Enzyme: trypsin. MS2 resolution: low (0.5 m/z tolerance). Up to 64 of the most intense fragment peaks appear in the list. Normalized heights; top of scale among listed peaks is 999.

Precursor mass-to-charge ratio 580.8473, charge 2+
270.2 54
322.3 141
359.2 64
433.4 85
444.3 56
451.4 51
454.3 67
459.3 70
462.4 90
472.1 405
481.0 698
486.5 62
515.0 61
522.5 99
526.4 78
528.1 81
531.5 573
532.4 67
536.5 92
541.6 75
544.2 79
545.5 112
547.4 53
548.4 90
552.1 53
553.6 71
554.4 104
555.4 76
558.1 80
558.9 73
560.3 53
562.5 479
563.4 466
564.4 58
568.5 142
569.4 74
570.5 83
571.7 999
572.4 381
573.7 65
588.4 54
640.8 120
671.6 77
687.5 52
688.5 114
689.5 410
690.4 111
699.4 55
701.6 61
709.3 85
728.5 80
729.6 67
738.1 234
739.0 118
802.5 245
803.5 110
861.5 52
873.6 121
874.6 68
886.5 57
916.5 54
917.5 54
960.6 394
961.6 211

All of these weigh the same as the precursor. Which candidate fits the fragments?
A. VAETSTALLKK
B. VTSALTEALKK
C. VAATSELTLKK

B = VTSALTEALKK. Counting the matched b and y ions gives 4 for A, 12 for B and 3 for C.

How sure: 99%
Ion assignments:
y4 459.3
y5 588.4
y6 689.5
y7 802.5
y8 873.6
y9 960.6
y9(2+) 481.0
y10(2+) 531.5
b4 359.2
b9 886.5
y10-18(2+) 522.5
b3-18 270.2
b5-18 454.3
a5 444.3
precursor-18(2+) 571.7
y6+i 690.4
y7+i 803.5
y8+i 874.6
y9+i 961.6